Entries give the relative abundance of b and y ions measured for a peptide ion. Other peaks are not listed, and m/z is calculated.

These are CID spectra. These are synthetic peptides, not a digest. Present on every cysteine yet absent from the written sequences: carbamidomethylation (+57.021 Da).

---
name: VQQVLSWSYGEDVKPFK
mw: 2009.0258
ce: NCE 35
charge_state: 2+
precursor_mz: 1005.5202
peaks:
  294.181: 1  # y2
  356.193: 16  # b3
  391.234: 49  # y3
  455.261: 14  # b4
  519.329: 20  # y4
  541.779: 1  # y9++
  568.345: 11  # b5
  585.295: 1  # y10++
  618.397: 43  # y5
  655.377: 7  # b6
  678.335: 2  # y11++
  721.851: 3  # y12++
  733.424: 18  # y6
  778.393: 5  # y13++
  810.407: 1  # b14++
  827.927: 3  # y14++
  841.457: 20  # b7
  858.933: 2  # b15++
  862.467: 7  # y7
  891.957: 43  # y15++
  919.488: 47  # y8
  928.489: 6  # b8
  932.467: 2  # b16++
  955.986: 10  # y16++
  1082.552: 40  # y9
  1091.552: 5  # b9
  1148.573: 2  # b10
  1169.584: 100  # y10
  1277.616: 9  # b11
  1355.663: 61  # y11
  1392.643: 21  # b12
  1442.695: 98  # y12
  1491.711: 17  # b13
  1555.779: 59  # y13
  1619.806: 10  # b14
  1654.848: 15  # y14
  1782.906: 7  # y15
  1863.928: 1  # b16

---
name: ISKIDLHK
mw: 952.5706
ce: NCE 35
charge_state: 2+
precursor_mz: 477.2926
peaks:
  147.113: 10  # y1
  201.123: 20  # b2
  284.172: 5  # y2
  329.218: 10  # b3
  377.235: 70  # y6++
  397.256: 55  # y3
  404.240: 10  # b7++
  420.751: 100  # y7++
  442.302: 20  # b4
  512.283: 30  # y4
  557.329: 55  # b5
  625.367: 70  # y5
  670.413: 10  # b6
  753.462: 55  # y6
  807.472: 40  # b7
  840.494: 20  # y7

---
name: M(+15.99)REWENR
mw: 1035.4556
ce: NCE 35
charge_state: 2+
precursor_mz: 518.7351
peaks:
  175.119: 15  # y1
  289.162: 100  # y2
  418.204: 15  # y3
  445.217: 15  # y6++
  604.284: 15  # y4
  619.266: 15  # b4
  733.326: 23  # y5
  748.308: 100  # b5
  862.351: 23  # b6
  889.427: 23  # y6

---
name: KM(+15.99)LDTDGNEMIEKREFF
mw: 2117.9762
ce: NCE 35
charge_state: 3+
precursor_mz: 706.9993
peaks:
  313.155: 2  # y2
  363.700: 6  # y5++
  428.222: 4  # y6++
  484.764: 6  # y7++
  504.249: 6  # b4
  510.719: 8  # b9++
  550.284: 22  # y8++
  598.298: 12  # y4
  614.805: 4  # y9++
  632.781: 2  # b11++
  700.337: 12  # y11++
  720.323: 8  # b6
  726.393: 18  # y5
  757.851: 6  # y12++
  808.375: 41  # y13++
  839.400: 4  # b14++
  855.436: 24  # y6
  865.888: 25  # y14++
  891.388: 4  # b8
  903.922: 6  # b15++
  922.430: 63  # y15++
  968.520: 18  # y7
  977.456: 4  # b16++
  995.948: 100  # y16++
  1020.430: 10  # b9
  1099.560: 6  # y8
  1151.471: 4  # b10
  1393.597: 2  # b12
  1399.667: 2  # y11

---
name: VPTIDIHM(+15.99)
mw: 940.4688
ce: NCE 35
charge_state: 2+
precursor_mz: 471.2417
peaks:
  166.053: 3  # y1
  197.128: 9  # b2
  298.176: 3  # b3
  303.112: 3  # y2
  322.657: 1  # y5++
  373.181: 4  # y6++
  388.719: 2  # b7++
  411.260: 3  # b4
  416.196: 17  # y3
  421.707: 100  # y7++
  526.287: 12  # b5
  531.223: 15  # y4
  639.371: 1  # b6
  644.307: 7  # y5
  745.355: 21  # y6
  776.430: 5  # b7
  842.408: 4  # y7

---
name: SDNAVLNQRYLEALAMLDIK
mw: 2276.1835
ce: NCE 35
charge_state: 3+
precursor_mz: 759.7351
peaks:
  260.197: 11  # y2
  310.178: 1  # y5++
  317.109: 6  # b3
  345.696: 3  # y6++
  375.224: 21  # y3
  388.146: 14  # b4
  402.238: 6  # y7++
  487.215: 19  # b5
  488.308: 20  # y4
  499.754: 9  # b9++
  502.278: 7  # y9++
  581.286: 20  # b10++
  600.299: 13  # b6
  619.348: 61  # y5
  637.828: 37  # b11++
  640.352: 9  # y11++
  690.385: 99  # y6
  702.349: 64  # b12++
  714.342: 29  # b7
  718.403: 26  # y12++
  737.868: 100  # b13++
  782.432: 19  # y13++
  794.410: 89  # b14++
  803.470: 47  # y7
  829.928: 83  # b15++
  839.453: 64  # y14++
  842.400: 9  # b8
  874.507: 40  # y8
  895.995: 100  # y15++
  945.529: 71  # y16++
  951.991: 26  # b17++
  981.048: 13  # y17++
  998.501: 9  # b9
  1003.549: 46  # y9
  1009.504: 31  # b18++
  1038.070: 10  # y18++
  1066.046: 13  # b19++
  1095.583: 4  # y19++
  1116.633: 13  # y10
  1161.565: 4  # b10
  1274.649: 6  # b11
  1279.697: 3  # y11

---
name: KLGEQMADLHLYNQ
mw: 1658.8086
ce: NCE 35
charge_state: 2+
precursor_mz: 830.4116
peaks:
  261.119: 6  # y2
  424.183: 9  # y3
  428.250: 4  # b4
  537.267: 9  # y4
  552.761: 1  # y9++
  556.309: 3  # b5
  562.282: 18  # b10++
  616.790: 2  # y10++
  618.824: 38  # b11++
  674.326: 25  # y5
  681.311: 6  # y11++
  687.349: 7  # b6
  700.356: 43  # b12++
  709.822: 4  # y12++
  757.377: 100  # b13++
  758.387: 69  # b7
  766.364: 36  # y13++
  787.410: 39  # y6
  873.413: 54  # b8
  902.437: 11  # y7
  973.474: 12  # y8
  986.498: 28  # b9
  1104.514: 7  # y9
  1123.556: 39  # b10
  1232.573: 5  # y10
  1236.641: 49  # b11
  1399.704: 25  # b12
  1418.637: 9  # y12
  1513.747: 5  # b13
  1531.721: 5  # y13